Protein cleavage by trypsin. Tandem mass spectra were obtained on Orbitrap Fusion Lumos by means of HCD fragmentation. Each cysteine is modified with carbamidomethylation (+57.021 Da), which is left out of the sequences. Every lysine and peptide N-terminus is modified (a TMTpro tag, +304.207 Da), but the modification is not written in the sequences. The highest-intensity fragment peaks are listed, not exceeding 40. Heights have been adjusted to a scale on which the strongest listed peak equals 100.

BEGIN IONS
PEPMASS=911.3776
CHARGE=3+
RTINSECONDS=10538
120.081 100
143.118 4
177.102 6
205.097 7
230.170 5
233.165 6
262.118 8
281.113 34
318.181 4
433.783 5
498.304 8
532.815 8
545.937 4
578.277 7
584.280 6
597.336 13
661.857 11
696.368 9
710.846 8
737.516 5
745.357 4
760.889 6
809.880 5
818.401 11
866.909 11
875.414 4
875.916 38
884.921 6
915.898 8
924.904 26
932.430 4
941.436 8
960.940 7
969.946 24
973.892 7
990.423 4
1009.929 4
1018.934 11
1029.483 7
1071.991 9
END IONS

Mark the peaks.
281.113 y2, 737.516 b1, 433.783 b2++, 498.304 b3++, 710.846 b6++, 973.892 b10++, 532.815 b4-H3PO4++, 597.336 b5-H3PO4++, 661.857 b6-H3PO4++, 745.357 b7-H3PO4++, 809.880 b8-H3PO4++, 924.904 b10-H3PO4++, 990.423 b11-H3PO4++, 1018.934 b12-H3PO4++, 177.102 int GF-CO, 205.097 int GF, 262.118 int GFG, 318.181 int FGL, 120.081 imm F

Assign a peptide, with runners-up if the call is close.
  KEES[+79.9663]EES[+79.9663]EDDMGFGLFD | very strong, 99%

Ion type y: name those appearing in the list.
y2.

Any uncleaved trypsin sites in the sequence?
n = 1; after K1.

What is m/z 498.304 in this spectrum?
Assignment for m/z 498.304: b3++, i.e. the first 3 residues (KEE), charge 2+.